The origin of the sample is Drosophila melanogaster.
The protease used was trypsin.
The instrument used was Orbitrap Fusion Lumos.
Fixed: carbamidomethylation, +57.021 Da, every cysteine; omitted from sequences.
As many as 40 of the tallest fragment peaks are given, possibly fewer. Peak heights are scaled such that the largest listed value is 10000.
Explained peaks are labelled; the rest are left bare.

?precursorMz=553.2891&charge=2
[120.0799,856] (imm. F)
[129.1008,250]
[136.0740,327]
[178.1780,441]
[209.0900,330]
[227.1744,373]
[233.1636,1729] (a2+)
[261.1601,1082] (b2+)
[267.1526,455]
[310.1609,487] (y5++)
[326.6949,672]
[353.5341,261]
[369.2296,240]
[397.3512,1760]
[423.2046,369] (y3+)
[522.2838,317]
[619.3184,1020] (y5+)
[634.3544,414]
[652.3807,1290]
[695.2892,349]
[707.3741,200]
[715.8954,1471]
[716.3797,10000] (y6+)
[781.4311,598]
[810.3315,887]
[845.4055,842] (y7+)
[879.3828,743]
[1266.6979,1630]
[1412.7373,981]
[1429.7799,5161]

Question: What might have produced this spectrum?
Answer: LFEPPVTM(+15.99)R
Reliability: 0.98

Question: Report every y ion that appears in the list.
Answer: y3, y5, y6 and y7.

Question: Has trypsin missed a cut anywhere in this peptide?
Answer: No missed sites.